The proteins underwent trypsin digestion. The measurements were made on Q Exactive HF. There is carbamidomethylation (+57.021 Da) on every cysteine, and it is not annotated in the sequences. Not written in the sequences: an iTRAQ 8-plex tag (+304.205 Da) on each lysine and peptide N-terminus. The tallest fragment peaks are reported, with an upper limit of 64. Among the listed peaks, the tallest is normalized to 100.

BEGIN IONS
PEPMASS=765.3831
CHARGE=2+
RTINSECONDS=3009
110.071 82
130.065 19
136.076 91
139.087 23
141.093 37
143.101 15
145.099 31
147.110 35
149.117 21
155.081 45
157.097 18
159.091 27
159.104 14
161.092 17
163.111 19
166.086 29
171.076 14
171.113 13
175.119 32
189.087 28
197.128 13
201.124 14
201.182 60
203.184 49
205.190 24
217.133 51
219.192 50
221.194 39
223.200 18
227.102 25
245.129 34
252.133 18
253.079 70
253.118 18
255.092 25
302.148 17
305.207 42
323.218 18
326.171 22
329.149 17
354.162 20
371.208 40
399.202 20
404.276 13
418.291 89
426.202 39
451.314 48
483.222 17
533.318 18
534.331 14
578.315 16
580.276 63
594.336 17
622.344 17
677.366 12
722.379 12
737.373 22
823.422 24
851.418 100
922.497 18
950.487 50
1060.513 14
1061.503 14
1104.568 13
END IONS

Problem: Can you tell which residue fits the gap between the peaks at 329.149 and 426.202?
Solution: With a residue mass of 97.053, proline (P) matches the gap of 97.053.

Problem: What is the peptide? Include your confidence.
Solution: LCGSEVPGPFY
Probability correct: 99%

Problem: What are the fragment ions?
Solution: 136.076 immonium Y | 252.133 internal PGP | 302.148 internal GPF | 326.171 internal EVP | 329.149 y2 | 399.202 internal PGPF | 418.291 b1 | 426.202 y3 | 483.222 y4 | 580.276 y5 | 722.379 b4 | 823.422 a5 | 851.418 b5 | 922.497 a6 | 950.487 b6 | 1104.568 b8

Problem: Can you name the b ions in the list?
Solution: b1, b4, b5, b6 and b8.

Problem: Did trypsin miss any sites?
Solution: Missed cleavages: none.

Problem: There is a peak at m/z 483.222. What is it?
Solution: At m/z 483.222 the ion is y4, which denotes the last 4 residues (GPFY), charge 1+.

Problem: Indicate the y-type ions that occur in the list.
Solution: y2, y3, y4 and y5.